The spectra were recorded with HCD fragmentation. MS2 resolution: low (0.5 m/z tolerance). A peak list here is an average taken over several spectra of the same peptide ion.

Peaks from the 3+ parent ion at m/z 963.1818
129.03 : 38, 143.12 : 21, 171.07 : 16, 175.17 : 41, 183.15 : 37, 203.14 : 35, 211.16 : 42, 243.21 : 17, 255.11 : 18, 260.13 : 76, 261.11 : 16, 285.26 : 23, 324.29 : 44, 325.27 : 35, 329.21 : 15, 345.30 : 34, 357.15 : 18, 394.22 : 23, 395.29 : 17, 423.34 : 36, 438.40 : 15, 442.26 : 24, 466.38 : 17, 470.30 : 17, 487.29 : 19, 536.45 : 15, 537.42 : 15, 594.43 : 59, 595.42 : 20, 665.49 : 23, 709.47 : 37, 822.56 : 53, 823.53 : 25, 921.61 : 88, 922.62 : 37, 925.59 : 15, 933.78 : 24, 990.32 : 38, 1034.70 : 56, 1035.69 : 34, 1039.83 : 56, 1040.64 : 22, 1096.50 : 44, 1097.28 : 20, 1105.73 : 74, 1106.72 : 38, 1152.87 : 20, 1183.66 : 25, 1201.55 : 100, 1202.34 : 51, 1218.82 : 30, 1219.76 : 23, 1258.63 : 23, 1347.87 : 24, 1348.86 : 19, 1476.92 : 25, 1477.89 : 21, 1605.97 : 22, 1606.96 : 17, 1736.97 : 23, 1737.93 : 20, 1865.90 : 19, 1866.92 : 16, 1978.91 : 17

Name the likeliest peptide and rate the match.
AMGLNPIIVLEMEEELAIVLDQYRK
How sure: 0.99

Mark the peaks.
{"175.17": "a2", "203.14": "b2", "243.21": "b3-17", "260.13": "b3", "285.26": "y2-18", "345.30": "a4", "466.38": "y3", "470.30": "b5-17", "487.29": "b5", "594.43": "y4", "595.42": "y4 13C", "709.47": "y5", "822.56": "y6", "823.53": "y6 13C", "921.61": "y7", "922.62": "y7 13C", "933.78": "y15^2", "990.32": "y16^2", "1034.70": "y8", "1035.69": "y8 13C", "1039.83": "y17^2", "1096.50": "y18^2", "1105.73": "y9", "1106.72": "y9 13C", "1152.87": "y19^2", "1201.55": "y20^2", "1218.82": "y10", "1219.76": "y10 13C", "1258.63": "y21^2", "1347.87": "y11", "1348.86": "y11 13C", "1476.92": "y12", "1477.89": "y12 13C", "1605.97": "y13", "1606.96": "y13 13C", "1736.97": "y14", "1737.93": "y14 13C", "1865.90": "y15", "1866.92": "y15 13C"}